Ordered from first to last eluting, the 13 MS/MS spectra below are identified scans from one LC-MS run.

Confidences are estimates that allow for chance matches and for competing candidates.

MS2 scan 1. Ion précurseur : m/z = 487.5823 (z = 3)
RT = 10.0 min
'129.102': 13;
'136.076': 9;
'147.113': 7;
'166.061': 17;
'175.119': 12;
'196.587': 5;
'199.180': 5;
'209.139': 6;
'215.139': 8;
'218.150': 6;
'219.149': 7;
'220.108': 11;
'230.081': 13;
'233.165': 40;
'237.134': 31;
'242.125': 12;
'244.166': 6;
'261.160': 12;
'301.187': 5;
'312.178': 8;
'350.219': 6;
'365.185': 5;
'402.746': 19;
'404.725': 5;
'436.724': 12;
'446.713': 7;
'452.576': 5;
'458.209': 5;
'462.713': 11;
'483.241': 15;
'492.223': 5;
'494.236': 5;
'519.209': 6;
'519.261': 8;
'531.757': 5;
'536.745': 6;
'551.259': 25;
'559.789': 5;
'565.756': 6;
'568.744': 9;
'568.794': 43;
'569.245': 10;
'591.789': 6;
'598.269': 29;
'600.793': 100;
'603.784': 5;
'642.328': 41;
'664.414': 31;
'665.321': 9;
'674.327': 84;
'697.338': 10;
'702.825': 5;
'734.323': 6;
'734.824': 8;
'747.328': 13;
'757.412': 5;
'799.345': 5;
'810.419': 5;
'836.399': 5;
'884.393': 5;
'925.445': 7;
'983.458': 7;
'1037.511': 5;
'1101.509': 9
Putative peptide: IFVNDDRHVM(ox)AK (0.99)
Chemical formula: C63H101N19O19S | Matched intensity: 52% | Taxon: Homo sapiens
Annotated peaks: y1-H2O 129.10 | y1 147.11 | y2 218.15 | a2 233.17 | b2 261.16 | y3-CH4SO 301.19 | y3 365.19 | y7-CH4SO 2+ 404.73 | y7 2+ 436.72 | y8 2+ 494.24 | y9-CH4SO 2+ 519.26 | y9 2+ 551.26 | y10-CH4SO 2+ 568.79 | y10-H2O 2+ 591.79 | y10 2+ 600.79 | y11-CH4SO 2+ 642.33 | y11-H2O 2+ 665.32 | y11 2+ 674.33 | y6 757.41 | y9-CH4SO 1037.51 | y9 1101.51
Looks chimeric with: VHLENM(ox)GSHDIVDGNHR, 4+, precursor 487.23. Ions: y1 175.12 | b2 237.13 | y2 312.18 | b3 350.22 | y4 483.24 | y5 598.27 | y6 697.34 | y7 810.42 | b8 884.39 | y8 925.45

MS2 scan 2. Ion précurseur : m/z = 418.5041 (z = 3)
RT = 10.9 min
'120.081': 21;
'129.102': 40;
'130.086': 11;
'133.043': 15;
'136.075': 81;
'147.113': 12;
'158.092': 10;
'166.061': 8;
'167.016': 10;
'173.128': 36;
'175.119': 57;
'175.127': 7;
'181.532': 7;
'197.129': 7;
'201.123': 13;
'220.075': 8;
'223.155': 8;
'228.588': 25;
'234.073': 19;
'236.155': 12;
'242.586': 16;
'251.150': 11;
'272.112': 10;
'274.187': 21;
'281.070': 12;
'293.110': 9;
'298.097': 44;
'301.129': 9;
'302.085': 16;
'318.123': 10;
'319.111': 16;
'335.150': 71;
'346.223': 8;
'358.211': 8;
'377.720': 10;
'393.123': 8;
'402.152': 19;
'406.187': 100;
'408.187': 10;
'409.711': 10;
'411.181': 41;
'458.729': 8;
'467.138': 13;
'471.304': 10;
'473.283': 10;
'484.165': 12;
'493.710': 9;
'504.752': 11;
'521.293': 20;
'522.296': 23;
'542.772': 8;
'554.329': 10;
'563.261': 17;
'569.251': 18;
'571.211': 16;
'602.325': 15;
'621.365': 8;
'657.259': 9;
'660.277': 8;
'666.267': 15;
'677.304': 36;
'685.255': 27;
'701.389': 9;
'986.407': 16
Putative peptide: C(cam)HLC(cam)NYAC(cam)R (0.99)
Chemical formula: C49H76N18O15S3 | Matched intensity: 45% | Taxon: Homo sapiens
Annotated peaks: a1 133.04 | imm(Y) 136.08 | y1-NH3 158.09 | y1 175.12 | HL-CO internal 223.16 | HL internal 251.15 | b2 298.10 | y2-NH3 318.12 | y2 335.15 | y3 406.19 | b3 411.18 | y4 569.25 | b4 571.21 | a5 657.26 | y5-NH3 666.27 | b5 685.26

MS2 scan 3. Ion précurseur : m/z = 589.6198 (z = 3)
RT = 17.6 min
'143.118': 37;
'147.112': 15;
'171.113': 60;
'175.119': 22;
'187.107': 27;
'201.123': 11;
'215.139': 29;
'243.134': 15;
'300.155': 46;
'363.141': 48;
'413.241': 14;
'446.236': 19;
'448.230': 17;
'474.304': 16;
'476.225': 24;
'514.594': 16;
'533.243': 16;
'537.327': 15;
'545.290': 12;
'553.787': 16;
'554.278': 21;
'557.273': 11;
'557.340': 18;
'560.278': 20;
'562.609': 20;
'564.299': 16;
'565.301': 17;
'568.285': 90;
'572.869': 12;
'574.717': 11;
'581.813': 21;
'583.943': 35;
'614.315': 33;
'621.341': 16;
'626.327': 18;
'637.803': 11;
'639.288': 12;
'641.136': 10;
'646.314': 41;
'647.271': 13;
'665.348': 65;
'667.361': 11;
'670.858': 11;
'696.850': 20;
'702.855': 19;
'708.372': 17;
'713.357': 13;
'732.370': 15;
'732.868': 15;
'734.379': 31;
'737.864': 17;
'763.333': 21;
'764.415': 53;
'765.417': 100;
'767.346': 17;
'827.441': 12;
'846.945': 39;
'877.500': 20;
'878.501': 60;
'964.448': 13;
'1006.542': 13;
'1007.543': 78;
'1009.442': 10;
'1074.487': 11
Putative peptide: (pyro)-QNHIYQQNHM(ox)VLSR (0.99)
Chemical formula: C75H115N25O23S | Matched intensity: 29% | Taxon: Homo sapiens
Annotated peaks: y1 175.12 | b3 363.14 | a4 448.23 | y4 474.30 | b4 476.23 | y12 3+ 514.59 | y5-CH4SO 557.34 | prec-CH4SO 3+ 568.29 | prec-NH3 3+ 583.94 | y10-CH4SO 2+ 614.32 | y5 621.34 | y10-NH3 2+ 637.80 | b5 639.29 | y10 2+ 646.31 | b10 2+ 647.27 | y11-CH4SO 2+ 670.86 | y11 2+ 702.86 | b6 767.35 | b8 1009.44
Looks chimeric with: AVEIVTSTSAAK, 2+, precursor 588.83. Ions: y1 147.11 | b2 171.11 | b3 300.16 | b4 413.24 | y6 564.30 | y7 665.35 | y8 764.42 | y9 877.50 | y10 1006.54

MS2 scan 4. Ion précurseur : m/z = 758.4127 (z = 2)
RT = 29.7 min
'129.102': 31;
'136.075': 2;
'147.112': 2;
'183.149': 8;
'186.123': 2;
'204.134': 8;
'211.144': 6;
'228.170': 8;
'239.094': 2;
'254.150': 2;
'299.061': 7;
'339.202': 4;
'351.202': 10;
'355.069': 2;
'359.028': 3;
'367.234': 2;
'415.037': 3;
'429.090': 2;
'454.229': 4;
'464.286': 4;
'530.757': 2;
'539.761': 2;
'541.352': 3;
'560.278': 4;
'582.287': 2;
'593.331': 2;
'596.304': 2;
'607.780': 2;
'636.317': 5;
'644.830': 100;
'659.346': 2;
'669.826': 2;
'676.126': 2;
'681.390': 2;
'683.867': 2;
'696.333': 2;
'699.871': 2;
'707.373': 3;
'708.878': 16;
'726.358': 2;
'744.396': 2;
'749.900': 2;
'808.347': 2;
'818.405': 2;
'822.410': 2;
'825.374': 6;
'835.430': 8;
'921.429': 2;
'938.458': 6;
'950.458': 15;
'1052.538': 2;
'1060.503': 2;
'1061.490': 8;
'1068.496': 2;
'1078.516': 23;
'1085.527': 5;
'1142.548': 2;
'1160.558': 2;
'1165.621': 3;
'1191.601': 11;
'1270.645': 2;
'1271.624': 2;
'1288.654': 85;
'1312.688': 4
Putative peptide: VKPLQDQNELFGK (0.99)
Chemical formula: C68H110N18O21 | Matched intensity: 83% | Taxon: Homo sapiens
Annotated peaks: y1-H2O 129.10 | y1 147.11 | y2-H2O 186.12 | y2 204.13 | b2-NH3 211.14 | b2 228.17 | PLQ internal 339.20 | y3 351.20 | PLQD internal 454.23 | y4 464.29 | y9-H2O 2+ 530.76 | y9 2+ 539.76 | PLQDQ internal 582.29 | y5 593.33 | y10 2+ 596.30 | y11-NH3 2+ 636.32 | y11 2+ 644.83 | b6 681.39 | PLQDQN internal 696.33 | y12-H2O 2+ 699.87 | y6 707.37 | y12 2+ 708.88 | prec-NH3 2+ 749.90 | y7-NH3 818.41 | y7 835.43 | y8 950.46 | b9 1052.54 | y9-H2O 1060.50 | y9-NH3 1061.49 | y9 1078.52 | b10 1165.62 | y10 1191.60 | y11-H2O 1270.65 | y11-NH3 1271.62 | y11 1288.65 | b11 1312.69

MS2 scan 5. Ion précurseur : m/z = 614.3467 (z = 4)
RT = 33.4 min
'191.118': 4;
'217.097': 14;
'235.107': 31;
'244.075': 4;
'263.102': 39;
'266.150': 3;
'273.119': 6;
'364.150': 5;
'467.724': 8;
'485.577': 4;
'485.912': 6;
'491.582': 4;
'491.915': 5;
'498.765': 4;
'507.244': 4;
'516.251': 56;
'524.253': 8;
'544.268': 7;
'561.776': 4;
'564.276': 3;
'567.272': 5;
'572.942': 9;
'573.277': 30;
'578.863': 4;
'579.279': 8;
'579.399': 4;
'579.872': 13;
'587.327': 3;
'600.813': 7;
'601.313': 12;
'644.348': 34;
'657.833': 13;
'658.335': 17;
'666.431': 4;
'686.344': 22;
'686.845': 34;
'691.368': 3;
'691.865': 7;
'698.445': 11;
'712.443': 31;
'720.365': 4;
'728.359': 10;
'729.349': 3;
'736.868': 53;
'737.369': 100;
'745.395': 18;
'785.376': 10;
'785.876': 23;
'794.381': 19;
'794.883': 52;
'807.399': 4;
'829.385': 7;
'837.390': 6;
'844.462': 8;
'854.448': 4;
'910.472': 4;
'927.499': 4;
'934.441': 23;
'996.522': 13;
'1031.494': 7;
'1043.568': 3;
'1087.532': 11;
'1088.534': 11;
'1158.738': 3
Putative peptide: RIPVLSPKPVAPPAPPSSSQLC(cam)R (0.90)
Chemical formula: C109H184N32O30S | Matched intensity: 18%
Annotated peaks: y8 2+ 467.72 | y9-H2O 2+ 507.24 | y9 2+ 516.25 | b5 579.40 | b11 2+ 579.87 | b6 666.43 | b14 2+ 712.44 | y7 837.39 | y8 934.44 | y9 1031.49 | b11 1158.74

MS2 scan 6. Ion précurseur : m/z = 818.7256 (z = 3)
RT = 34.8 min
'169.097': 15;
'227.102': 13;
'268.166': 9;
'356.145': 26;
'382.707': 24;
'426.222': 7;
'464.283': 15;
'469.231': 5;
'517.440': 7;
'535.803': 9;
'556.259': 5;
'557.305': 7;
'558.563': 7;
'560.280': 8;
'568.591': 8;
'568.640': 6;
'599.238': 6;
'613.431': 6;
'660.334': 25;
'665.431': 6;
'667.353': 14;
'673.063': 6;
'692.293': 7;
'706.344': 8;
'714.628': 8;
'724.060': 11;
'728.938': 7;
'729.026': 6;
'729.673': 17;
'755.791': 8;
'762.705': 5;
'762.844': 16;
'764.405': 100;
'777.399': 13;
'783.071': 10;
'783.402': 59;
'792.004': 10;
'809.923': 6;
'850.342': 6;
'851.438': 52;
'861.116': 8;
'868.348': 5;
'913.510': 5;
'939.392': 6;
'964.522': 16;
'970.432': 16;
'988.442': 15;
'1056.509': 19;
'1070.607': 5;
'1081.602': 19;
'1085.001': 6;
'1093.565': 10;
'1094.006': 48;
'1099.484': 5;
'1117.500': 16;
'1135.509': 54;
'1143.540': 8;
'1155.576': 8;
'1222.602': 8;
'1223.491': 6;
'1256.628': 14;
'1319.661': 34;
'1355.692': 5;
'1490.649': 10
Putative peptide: APVPSTC(cam)SSTFPEELSPPSHQAK (0.90)
Chemical formula: C106H164N28O37S | Matched intensity: 59% | Taxon: Homo sapiens
Annotated peaks: b2 169.10 | PE internal 227.10 | b3 268.17 | PEE internal 356.15 | y7 2+ 382.71 | y8 2+ 426.22 | PEEL internal 469.23 | PEELS internal 556.26 | y12 2+ 660.33 | y6 667.35 | y20 3+ 729.67 | y7 764.41 | y8 851.44 | y9 964.52 | b10-H2O 970.43 | b10 988.44 | y20-H2O 2+ 1085.00 | y10 1093.57 | y20 2+ 1094.01 | b11-H2O 1117.50 | b11 1135.51 | y21 2+ 1143.54 | y11 1222.60 | y12 1319.66 | b14 1490.65

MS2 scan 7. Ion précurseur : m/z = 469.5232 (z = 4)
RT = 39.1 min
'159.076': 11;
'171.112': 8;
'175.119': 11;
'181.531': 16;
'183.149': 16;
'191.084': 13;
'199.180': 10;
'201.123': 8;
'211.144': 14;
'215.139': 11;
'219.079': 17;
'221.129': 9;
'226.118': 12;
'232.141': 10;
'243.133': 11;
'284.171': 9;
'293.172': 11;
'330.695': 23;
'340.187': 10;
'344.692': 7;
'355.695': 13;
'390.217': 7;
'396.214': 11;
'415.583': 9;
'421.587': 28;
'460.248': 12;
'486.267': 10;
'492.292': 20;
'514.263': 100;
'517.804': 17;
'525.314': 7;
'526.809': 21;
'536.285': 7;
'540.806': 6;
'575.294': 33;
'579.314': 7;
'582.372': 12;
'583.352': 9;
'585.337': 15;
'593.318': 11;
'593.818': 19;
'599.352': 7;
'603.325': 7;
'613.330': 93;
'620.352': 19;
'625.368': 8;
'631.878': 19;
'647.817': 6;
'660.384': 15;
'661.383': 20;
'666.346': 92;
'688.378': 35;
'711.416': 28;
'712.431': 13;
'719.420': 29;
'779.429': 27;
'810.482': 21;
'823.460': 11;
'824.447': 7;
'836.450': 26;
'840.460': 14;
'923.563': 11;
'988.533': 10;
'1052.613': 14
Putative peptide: VREEVPLELVEAHVKK (0.99)
Chemical formula: C84H143N23O25 | Matched intensity: 38% | Taxon: Homo sapiens
Annotated peaks: PLE internal 340.19 | b6 2+ 355.70 | y11 3+ 421.59 | a4 486.27 | b4 514.26 | y9-H2O 2+ 517.80 | y9 2+ 526.81 | y5 582.37 | y10 2+ 583.35 | a5 585.34 | b5 613.33 | y11 2+ 631.88 | y6 711.42 | y7 810.48 | b7 823.46 | y8 923.56 | y9 1052.61
Looks chimeric with: YTRPGLPTFSQEVLHK, 4+, precursor 469.00. Ions: y2 284.17 | b5 575.29 | y5 625.37 | b6 688.38 | y7 840.46

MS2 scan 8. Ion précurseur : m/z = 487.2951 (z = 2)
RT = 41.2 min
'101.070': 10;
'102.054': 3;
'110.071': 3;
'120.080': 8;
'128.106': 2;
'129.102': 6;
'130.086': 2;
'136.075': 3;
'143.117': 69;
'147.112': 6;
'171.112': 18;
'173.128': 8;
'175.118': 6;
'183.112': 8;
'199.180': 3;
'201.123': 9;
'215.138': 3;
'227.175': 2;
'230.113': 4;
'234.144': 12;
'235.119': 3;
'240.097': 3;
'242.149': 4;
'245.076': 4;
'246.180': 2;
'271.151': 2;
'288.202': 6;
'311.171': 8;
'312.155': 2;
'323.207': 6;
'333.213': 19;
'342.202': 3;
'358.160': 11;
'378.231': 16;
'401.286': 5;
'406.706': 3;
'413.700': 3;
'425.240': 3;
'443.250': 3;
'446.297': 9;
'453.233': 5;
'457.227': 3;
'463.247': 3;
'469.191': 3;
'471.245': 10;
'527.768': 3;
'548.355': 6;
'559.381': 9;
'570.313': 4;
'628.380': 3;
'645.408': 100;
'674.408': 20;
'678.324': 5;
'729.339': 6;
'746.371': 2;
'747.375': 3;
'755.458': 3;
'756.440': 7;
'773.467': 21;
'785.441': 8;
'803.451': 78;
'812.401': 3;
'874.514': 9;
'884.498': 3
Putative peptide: VTQPFILR (0.99)
Chemical formula: C46H76N12O11 | Matched intensity: 36% | Taxon: Homo sapiens
Annotated peaks: imm(Q) 101.07 | imm(F) 120.08 | a2 173.13 | y1 175.12 | b2-H2O 183.11 | b2 201.12 | y2 288.20 | b3-H2O 311.17 | b3-NH3 312.16 | y5 2+ 323.21 | y3 401.29 | y4 548.36 | y5-NH3 628.38 | y5 645.41 | y6-NH3 756.44 | y6 773.47 | y7 874.51
Looks chimeric with: GIEDIIVSK, 2+, precursor 487.28. Ions: y1 147.11 | b2 171.11 | y2 234.14 | y3 333.21 | y4 446.30 | y5 559.38 | y6 674.41 | y7 803.45

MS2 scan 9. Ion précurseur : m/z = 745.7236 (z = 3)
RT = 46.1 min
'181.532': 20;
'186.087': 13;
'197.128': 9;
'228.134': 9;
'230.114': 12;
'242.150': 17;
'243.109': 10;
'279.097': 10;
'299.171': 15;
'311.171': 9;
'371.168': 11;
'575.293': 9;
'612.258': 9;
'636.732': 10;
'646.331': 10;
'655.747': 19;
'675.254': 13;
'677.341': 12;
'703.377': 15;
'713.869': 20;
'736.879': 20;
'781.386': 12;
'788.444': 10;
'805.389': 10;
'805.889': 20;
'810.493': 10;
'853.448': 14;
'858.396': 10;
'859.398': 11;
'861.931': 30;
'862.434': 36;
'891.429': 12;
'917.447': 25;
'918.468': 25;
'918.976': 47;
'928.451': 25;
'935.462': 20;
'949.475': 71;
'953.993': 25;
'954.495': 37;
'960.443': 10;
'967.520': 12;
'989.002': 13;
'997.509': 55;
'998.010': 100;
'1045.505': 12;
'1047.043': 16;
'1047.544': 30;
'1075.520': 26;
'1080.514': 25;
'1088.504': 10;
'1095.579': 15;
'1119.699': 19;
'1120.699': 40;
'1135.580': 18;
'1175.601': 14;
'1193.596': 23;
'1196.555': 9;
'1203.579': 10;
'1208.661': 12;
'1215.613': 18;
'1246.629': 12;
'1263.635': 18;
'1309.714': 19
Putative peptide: AAVSALLEQHGLQGDVAFGHSK (0.99)
Chemical formula: C98H155N29O31 | Matched intensity: 43% | Taxon: Homo sapiens
Annotated peaks: b3 242.15 | b4-H2O 311.17 | y5 575.29 | y6 646.33 | b15-H2O 2+ 736.88 | y15 2+ 805.39 | y16 2+ 861.93 | y16 2+ isotope 862.43 | y9 917.45 | y17 2+ 918.47 | y17 2+ isotope 918.98 | y18 2+ 953.99 | y18 2+ isotope 954.50 | y19-NH3 2+ 989.00 | y19 2+ 997.51 | y19 2+ isotope 998.01 | y10 1045.51 | y20 2+ 1047.04 | y20 2+ isotope 1047.54 | y12 1215.61
Looks chimeric with: GQILMPNIGYGSNK, 2+, precursor 746.39. Ions: b2 186.09 | b3 299.17 | y9 949.48 | y10 1080.51 | y11 1193.60

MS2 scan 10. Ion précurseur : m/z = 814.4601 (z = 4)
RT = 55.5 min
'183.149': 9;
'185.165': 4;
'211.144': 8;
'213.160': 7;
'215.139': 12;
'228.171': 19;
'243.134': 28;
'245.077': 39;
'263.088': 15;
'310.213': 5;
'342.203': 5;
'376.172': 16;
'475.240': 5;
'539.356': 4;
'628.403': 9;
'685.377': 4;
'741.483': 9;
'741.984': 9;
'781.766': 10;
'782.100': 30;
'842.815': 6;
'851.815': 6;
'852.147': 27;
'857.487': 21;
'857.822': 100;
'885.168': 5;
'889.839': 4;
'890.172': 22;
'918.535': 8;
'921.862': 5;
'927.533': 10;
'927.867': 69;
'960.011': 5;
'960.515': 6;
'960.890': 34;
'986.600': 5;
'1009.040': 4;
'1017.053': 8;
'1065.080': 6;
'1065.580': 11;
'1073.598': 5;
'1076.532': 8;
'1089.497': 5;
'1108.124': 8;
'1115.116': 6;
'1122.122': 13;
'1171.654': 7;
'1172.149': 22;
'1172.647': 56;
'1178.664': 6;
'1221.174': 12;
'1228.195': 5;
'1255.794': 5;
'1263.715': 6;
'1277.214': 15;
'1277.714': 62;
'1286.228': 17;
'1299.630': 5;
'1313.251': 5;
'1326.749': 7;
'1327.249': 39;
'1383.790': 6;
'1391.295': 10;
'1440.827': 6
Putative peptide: VKPTLIAVRPPVPLPAPSHPASTNEPIVLED (0.90)
Chemical formula: C149H244N38O43 | Matched intensity: 19% | Taxon: Homo sapiens
Annotated peaks: b2-NH3 211.14 | b2 228.17 | y2-H2O 245.08 | y2 263.09 | y3 376.17 | y4 475.24 | b5 539.36 | y6 685.38 | b14 2+ 741.48 | b14 2+ isotope 741.98 | b25 3+ 857.49 | b26 3+ 889.84 | b27 3+ 927.53 | b25-NH3 2+ 1277.21

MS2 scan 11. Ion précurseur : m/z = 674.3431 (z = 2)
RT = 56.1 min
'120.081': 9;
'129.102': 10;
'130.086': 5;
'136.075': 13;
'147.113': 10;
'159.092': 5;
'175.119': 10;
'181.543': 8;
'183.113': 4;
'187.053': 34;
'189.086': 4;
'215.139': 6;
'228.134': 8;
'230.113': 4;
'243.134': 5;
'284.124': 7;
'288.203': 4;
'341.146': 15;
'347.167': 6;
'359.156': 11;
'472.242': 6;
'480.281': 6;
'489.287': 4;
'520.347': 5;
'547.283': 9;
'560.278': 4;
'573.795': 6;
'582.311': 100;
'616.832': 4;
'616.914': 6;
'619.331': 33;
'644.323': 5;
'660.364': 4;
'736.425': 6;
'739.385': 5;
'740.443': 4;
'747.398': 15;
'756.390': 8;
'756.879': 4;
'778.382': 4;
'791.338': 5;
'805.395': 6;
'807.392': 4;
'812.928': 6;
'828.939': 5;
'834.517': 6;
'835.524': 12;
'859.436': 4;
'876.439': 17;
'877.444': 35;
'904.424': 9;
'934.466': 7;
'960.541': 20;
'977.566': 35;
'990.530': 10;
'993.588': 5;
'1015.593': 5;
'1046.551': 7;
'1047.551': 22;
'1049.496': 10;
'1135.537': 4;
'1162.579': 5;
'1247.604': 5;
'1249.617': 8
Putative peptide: (ac)-GTTGLESLSLGDR (0.99)
Chemical formula: C55H94N16O23 | Matched intensity: 16% | Taxon: Homo sapiens
Annotated peaks: y1 175.12 | b3-H2O 284.12 | b4-H2O 341.15 | y3 347.17 | b4 359.16 | b5 472.24 | y5 547.28 | y6 660.36 | y7 747.40 | y8 876.44 | y10 1046.55

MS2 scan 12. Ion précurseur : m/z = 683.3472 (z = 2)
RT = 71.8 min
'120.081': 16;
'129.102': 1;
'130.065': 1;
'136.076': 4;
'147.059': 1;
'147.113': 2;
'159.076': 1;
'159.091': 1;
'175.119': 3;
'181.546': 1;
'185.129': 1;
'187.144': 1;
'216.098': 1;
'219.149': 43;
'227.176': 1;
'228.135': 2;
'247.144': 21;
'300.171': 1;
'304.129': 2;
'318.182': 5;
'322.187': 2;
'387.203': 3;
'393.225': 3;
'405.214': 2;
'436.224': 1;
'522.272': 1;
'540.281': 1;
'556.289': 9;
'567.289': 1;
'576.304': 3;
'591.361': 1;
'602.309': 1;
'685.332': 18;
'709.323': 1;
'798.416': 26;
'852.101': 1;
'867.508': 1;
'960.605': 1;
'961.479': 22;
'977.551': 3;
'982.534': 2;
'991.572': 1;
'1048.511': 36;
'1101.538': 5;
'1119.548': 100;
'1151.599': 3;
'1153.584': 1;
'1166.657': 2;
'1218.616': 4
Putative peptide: FVASYLEYAFR (0.99)
Chemical formula: C67H92N14O17 | Matched intensity: 88% | Taxon: Homo sapiens
Annotated peaks: imm(F) 120.08 | imm(Y) 136.08 | AS internal 159.08 | y1 175.12 | a2 219.15 | b2 247.14 | b3-H2O 300.17 | b3 318.18 | y2 322.19 | b4-H2O 387.20 | y3 393.23 | b4 405.21 | y4 556.29 | y5 685.33 | y6 798.42 | y7 961.48 | y8 1048.51 | y9-H2O 1101.54 | y9 1119.55 | y10 1218.62

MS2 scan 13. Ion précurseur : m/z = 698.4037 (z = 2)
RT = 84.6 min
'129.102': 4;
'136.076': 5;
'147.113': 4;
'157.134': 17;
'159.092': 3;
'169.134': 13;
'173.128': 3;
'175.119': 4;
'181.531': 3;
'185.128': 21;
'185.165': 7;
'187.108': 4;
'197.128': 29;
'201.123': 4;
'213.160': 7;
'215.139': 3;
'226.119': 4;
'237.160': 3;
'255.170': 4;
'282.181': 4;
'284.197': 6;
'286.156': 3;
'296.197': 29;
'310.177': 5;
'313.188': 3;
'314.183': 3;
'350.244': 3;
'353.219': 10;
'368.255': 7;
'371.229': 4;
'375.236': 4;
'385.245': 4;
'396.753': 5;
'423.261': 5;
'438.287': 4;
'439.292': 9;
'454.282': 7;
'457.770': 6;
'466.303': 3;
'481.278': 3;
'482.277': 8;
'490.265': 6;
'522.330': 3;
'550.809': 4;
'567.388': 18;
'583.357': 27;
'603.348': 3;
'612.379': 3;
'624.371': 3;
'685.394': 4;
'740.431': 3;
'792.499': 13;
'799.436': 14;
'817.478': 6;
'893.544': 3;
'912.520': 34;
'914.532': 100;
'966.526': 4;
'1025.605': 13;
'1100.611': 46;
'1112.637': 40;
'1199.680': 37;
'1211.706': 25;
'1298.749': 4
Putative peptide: PVVWPTLLDLSR (0.99)
Chemical formula: C66H106N16O17 | Matched intensity: 47% | Taxon: Homo sapiens
Annotated peaks: imm(W) 159.09 | a2 169.13 | LS-CO internal 173.13 | y1 175.12 | b2 197.13 | LS internal 201.12 | TL internal 215.14 | VW internal 286.16 | b3 296.20 | y3 375.24 | a4 454.28 | y8 2+ 457.77 | b4 482.28 | y4 490.27 | y9 2+ 550.81 | y5 603.35 | y7 817.48 | y8 914.53 | y9 1100.61 | y10 1199.68 | y11 1298.75

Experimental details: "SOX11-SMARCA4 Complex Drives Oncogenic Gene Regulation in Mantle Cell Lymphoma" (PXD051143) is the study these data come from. Source organism: Homo sapiens. Recorded for this sample: strain: JVM2; material: nuclear protein extract; genotype: BioID2 only (control); treatment: doxycycline 0.1 ug/mL and biotin 50 uM; time: 24 h; extract: streptavidin pull-down of biotinylated proteins. Cleavage enzyme: trypsin. Precursors were fragmented using HCD; instrument: Orbitrap Fusion Lumos.